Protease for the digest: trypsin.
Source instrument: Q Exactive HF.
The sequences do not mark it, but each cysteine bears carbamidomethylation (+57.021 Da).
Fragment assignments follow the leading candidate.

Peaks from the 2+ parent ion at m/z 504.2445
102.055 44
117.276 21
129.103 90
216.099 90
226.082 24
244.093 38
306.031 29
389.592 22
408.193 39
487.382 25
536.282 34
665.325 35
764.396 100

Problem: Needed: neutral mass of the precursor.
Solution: Evaluating 2 × (m/z − 1.00728) gives 1006.474 Da.

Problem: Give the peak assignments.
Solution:
ion	m/z
y6	764.40
y1-H2O	129.10
a2	216.10
E immonium	102.06
y3	408.19
b2	244.09
y5	665.33
y4	536.28
b2-H2O	226.08

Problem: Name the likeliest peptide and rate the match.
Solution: NEVEKCTK
Reliability: 0.99

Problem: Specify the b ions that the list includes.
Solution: b2.

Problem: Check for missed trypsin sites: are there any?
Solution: No cut occurred after K5, so the count is 1.